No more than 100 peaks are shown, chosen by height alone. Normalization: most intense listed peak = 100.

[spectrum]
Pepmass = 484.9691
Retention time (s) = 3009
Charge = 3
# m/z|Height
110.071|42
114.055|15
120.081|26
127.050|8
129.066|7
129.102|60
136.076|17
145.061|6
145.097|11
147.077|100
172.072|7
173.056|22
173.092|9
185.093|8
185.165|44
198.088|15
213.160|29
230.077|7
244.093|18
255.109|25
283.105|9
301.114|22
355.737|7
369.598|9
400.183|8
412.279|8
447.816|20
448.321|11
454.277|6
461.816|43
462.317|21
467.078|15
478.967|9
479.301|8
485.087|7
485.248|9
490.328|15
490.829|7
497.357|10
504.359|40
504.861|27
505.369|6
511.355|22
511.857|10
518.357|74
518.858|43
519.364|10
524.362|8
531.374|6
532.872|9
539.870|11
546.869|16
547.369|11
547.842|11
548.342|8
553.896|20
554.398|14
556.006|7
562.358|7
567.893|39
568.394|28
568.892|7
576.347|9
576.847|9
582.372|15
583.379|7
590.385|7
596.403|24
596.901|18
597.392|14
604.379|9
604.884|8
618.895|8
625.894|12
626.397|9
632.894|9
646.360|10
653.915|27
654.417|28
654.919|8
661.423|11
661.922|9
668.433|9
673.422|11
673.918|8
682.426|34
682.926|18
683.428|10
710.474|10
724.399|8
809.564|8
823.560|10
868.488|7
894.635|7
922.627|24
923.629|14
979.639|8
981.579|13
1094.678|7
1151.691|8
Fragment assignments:
- 147.077: y2
- 114.055: b1
- 185.093: b2
- 454.277: b4
- 582.372: b5
- 710.474: b6
- 355.737: b6^2+
- 823.560: b7
- 412.279: b7^2+
- 922.627: b8
- 461.816: b8^2+
- 518.357: b9^2+
- 567.893: b10^2+
- 596.403: b11^2+
- 653.915: b12^2+
- 682.426: b13^2+
- 129.066: y2-H2O
- 244.093: y3-H2O
- 301.114: y4-H2O
- 400.183: y5-H2O
- 625.894: y12-H2O^2+
- 661.423: y13-H2O^2+
- 673.422: b13-H2O^2+
- 478.967: p-H2O^3+
- 230.077: GDG internal
- 462.317: b8^2+ isotope
- 479.301: p-H2O^3+ isotope
- 518.858: b9^2+ isotope
- 519.364: b9^2+ 2nd isotope
- 568.394: b10^2+ isotope
- 568.892: b10^2+ 2nd isotope
- 583.379: b5 isotope
- 596.901: b11^2+ isotope
- 626.397: y12-H2O^2+ isotope
- 654.417: b12^2+ isotope
- 654.919: b12^2+ 2nd isotope
- 661.922: y13-H2O^2+ isotope
- 673.918: b13-H2O^2+ isotope
- 682.926: b13^2+ isotope
- 683.428: b13^2+ 2nd isotope
- 923.629: b8 isotope
Leading candidate: [Acetyl]-AAIRKKLVIVGDGA
Assignment confidence: near certain
Could also be: none in contention
Molecular formula: C65H117N19O18
Calculated monoisotopic mass: 1451.8824 Da
Error: +2.1 ppm
Bonds covered: 12 of 13

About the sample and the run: The study's record names Escherichia coli and Homo sapiens. The sample: strain: A549; material: cells. The peptides were analyzed without enzymatic digestion. Fragmentation by HCD; spectra measured on Orbitrap Exploris 480.